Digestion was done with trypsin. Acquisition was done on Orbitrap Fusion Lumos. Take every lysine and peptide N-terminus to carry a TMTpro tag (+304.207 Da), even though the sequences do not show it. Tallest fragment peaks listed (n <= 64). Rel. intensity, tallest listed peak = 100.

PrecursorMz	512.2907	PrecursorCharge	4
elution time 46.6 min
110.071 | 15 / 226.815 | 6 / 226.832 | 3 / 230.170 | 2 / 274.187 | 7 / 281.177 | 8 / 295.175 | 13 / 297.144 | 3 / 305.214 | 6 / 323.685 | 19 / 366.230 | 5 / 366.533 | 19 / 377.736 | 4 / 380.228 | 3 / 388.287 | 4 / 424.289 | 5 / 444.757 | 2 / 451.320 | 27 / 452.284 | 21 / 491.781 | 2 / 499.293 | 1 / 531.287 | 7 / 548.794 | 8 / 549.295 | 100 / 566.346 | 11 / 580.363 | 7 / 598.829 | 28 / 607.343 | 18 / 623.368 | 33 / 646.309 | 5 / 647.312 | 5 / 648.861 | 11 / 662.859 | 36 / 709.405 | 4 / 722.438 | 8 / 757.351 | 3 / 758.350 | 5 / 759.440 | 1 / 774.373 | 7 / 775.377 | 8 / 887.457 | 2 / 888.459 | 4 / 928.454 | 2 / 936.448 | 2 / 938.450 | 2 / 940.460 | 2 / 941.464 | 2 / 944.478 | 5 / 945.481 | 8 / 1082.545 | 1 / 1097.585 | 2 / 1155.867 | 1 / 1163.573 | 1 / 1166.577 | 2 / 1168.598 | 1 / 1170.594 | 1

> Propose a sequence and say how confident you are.
GHVRPMDVQVGDK [near certain]

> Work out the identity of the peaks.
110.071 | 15 imm H / 226.815 | 6 ? / 226.832 | 3 ? / 230.170 | 2 ? / 274.187 | 7 ? / 281.177 | 8 ? / 295.175 | 13 ? / 297.144 | 3 ? / 305.214 | 6 cleaved tag / 323.685 | 19 ? / 366.230 | 5 ? / 366.533 | 19 b7+++ / 377.736 | 4 b4++ / 380.228 | 3 ? / 388.287 | 4 ? / 424.289 | 5 ? / 444.757 | 2 ? / 451.320 | 27 y1 / 452.284 | 21 ? / 491.781 | 2 b6++ / 499.293 | 1 b2 / 531.287 | 7 ? / 548.794 | 8 ? / 549.295 | 100 b7++ / 566.346 | 11 y2 / 580.363 | 7 ? / 598.829 | 28 b8++ / 607.343 | 18 ? / 623.368 | 33 y3 / 646.309 | 5 ? / 647.312 | 5 ? / 648.861 | 11 ? / 662.859 | 36 b9++ / 709.405 | 4 ? / 722.438 | 8 y4 / 757.351 | 3 ? / 758.350 | 5 ? / 759.440 | 1 ? / 774.373 | 7 ? / 775.377 | 8 ? / 887.457 | 2 ? / 888.459 | 4 ? / 928.454 | 2 ? / 936.448 | 2 ? / 938.450 | 2 ? / 940.460 | 2 ? / 941.464 | 2 ? / 944.478 | 5 ? / 945.481 | 8 ? / 1082.545 | 1 ? / 1097.585 | 2 b7 / 1155.867 | 1 ? / 1163.573 | 1 ? / 1166.577 | 2 ? / 1168.598 | 1 ? / 1170.594 | 1 ?
Likely co-fragmented peptide: FHGLQDQEVR [z=3] - y2 274.19, y4 531.29, y6 774.37, y7 887.46, y8 944.48